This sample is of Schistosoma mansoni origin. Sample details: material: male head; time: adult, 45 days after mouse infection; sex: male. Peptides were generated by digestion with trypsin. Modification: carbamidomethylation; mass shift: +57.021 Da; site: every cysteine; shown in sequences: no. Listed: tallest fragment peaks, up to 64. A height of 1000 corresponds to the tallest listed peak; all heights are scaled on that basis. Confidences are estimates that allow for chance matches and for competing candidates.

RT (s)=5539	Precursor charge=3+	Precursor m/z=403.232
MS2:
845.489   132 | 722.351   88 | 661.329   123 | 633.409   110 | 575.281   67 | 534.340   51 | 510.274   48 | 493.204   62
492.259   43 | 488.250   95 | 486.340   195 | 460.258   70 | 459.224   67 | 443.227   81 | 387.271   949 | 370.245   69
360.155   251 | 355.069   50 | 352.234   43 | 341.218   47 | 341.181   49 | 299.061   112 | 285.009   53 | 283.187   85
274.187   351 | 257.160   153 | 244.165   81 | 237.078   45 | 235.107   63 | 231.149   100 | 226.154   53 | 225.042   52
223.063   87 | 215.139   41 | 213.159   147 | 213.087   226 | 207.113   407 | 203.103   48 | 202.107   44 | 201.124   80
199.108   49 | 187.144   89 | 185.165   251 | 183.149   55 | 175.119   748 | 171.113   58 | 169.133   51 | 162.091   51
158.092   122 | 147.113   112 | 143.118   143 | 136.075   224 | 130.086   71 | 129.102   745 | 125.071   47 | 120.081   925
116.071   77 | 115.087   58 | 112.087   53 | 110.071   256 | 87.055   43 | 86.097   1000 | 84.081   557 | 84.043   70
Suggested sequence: SFKPDFVLVR - 99%
Modified residues: none
Chemical formula: C58H90N14O14
Backbone bonds with an ion: 8 of 9
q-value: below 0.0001
Protein: Putative synapsin (A0A3Q0KL50)
Location: 238-247
Organism: Schistosoma mansoni
Neutral mass: 1206.674 Da
Residues whose order the peaks leave open: S1-F2
Peak labels:
m/z 84.08: immonium K-NH3
m/z 86.10: immonium L/I
m/z 112.09: immonium R-NH3
m/z 120.08: immonium F
m/z 158.09: y1-NH3
m/z 175.12: y1
m/z 185.17: internal VL-CO
m/z 207.11: a2
m/z 213.09: internal PD
m/z 213.16: internal VL
m/z 226.15: internal KP
m/z 235.11: b2
m/z 257.16: y2-NH3
m/z 274.19: y2
m/z 341.18: internal KPD
m/z 360.16: internal PDF
m/z 370.25: y3-NH3
m/z 387.27: y3
m/z 443.23: b4-NH3
m/z 459.22: internal PDFV
m/z 460.26: b4
m/z 486.34: y4
m/z 488.25: internal FKPD
m/z 575.28: b5
m/z 633.41: y5
m/z 722.35: b6
m/z 845.49: y7